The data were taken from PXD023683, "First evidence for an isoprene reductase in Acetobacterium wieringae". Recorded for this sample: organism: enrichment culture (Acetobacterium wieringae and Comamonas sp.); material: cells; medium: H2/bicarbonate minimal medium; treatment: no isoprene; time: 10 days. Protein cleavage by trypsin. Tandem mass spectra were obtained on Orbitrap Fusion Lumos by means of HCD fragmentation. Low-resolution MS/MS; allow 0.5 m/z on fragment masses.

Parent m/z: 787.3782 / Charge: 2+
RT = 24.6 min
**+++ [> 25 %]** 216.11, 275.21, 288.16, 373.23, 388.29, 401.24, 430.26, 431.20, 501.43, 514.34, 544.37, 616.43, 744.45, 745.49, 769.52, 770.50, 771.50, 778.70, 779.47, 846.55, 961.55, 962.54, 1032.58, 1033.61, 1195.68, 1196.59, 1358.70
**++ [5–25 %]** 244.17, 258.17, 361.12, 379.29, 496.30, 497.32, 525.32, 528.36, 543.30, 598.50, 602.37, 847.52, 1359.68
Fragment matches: 216.11: b2, 258.17: y2-NH3, 275.21: y2, 361.12: b3-H2O, 373.23: y6++, 379.29: b3, 388.29: y3, 525.32: b4-NH3, 598.50: y10++ or y5-H2O, 616.43: y5, 745.49: y6, 778.70: p-H2O++, 846.55: y7, 847.52: y7 M+1, 961.55: y8, 962.54: y8 M+1, 1032.58: y9, 1033.61: y9 M+1, 1195.68: y10, 1196.59: y10 M+1, 1358.70: y11, 1359.68: y11 M+1
Interpretation: QSYYADTENNIKK
Est. probability: 0.99
Chemical formula: C68H104N18O25
Calculated monoisotopic mass: 1572.7420 Da
Precursor mass error: -0.1 ppm
Backbone bonds with an ion: 9 of 12
Precursor neutral mass: 1572.742 Da